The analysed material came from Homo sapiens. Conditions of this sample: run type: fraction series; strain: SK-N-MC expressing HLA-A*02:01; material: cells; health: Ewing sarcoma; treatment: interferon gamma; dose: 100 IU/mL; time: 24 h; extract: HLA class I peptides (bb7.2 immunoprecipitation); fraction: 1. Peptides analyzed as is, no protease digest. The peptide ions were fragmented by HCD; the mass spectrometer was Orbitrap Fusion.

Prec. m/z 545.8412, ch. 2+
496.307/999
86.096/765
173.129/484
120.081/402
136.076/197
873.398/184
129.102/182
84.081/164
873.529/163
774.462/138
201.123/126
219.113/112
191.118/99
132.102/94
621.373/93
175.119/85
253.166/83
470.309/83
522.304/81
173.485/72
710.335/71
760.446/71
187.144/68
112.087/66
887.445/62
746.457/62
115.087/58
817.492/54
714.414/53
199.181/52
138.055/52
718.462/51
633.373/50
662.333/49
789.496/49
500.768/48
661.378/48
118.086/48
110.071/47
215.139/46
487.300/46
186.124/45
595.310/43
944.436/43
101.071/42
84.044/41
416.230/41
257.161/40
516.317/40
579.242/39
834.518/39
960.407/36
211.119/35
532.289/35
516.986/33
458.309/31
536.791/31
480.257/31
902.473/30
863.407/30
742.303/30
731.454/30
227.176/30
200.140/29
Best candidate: SILRYLARV (confidence 0.99)
Molecular formula: C50H87N15O12 | Calculated mass: 1089.6659 Da | Precursor mass error: +1.8 ppm | Explained intensity: 38% | Bonds covered: 6 of 8 | Protein: Bifunctional glutamate/proline--tRNA ligase (EPRS1, P07814) | Location: 53-61 | Organism: Homo sapiens | Precursor neutral mass: 1089.668 Da | Order not fixed by the main ion series: S1-I2, L3-R4
Peak identities:
86.096 → Imm-L/I
112.087 → Imm-R-NH3
118.086 → y1
136.076 → Imm-Y
173.129 → a2
201.123 → b2
257.161 → y2-NH3
458.309 → y4
470.309 → b4
487.300 → b8++
621.373 → y5
633.373 → b5
718.462 → a6
746.457 → b6
760.446 → y6-NH3
789.496 → a7
817.492 → b7
873.529 → y7-NH3
Probably mixed in: FAYDGKDYL (2+), giving y1 132.102, b2 219.113, y5 595.310, y6 710.335, y7 873.398, y8 944.436, b8 960.407